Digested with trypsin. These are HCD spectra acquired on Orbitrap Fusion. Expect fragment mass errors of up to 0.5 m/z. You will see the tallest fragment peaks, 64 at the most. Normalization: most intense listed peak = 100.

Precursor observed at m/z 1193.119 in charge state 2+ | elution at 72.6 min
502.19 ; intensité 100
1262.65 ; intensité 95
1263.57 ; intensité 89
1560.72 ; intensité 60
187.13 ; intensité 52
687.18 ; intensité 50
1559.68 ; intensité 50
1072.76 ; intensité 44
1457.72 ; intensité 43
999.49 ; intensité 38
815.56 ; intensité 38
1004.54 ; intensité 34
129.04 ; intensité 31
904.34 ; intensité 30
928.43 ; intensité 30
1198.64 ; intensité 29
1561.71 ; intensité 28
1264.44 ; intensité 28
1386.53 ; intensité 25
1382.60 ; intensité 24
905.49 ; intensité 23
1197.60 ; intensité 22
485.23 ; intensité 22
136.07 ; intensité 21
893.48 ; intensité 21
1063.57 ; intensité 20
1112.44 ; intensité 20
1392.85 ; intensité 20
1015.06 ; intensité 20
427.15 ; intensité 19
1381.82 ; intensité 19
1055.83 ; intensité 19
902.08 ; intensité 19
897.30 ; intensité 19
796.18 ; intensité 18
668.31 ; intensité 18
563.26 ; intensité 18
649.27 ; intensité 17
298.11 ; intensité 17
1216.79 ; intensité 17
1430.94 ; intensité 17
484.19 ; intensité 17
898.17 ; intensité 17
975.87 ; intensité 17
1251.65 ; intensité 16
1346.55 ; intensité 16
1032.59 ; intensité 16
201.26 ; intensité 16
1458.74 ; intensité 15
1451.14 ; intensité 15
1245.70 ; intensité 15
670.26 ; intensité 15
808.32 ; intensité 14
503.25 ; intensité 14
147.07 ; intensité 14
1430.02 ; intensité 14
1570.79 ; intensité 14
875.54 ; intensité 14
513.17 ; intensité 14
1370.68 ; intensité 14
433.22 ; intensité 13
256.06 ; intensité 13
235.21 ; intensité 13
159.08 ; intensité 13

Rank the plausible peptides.
KLPAEEFLSEELALQGQPGNSK - very high, 99%

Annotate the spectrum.
502.19 y5, 687.18 y7, 1072.76 y20(2+), 1457.72 y14, 999.49 y10, 815.56 y8 or b7, 129.04 y1-18, 928.43 y9 or b8, 1386.53 b12, 485.23 y5-17, 1112.44 y11, 1015.06 y19-18(2+), 668.31 b6, 484.19 y5-18, 1458.74 y14 13C, 670.26 y7-17, 503.25 y5 13C, 147.07 y1, 1570.79 y15 or b14, 1370.68 y13

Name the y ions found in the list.
y1, y5, y7, y10, y11, y13, y14 and y20.

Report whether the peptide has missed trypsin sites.
1 altogether: after K1.

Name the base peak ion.
Ion: y5. m/z: 502.19. Corresponds to the last 5 residues (PGNSK), charge 1+.

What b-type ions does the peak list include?
b6 and b12.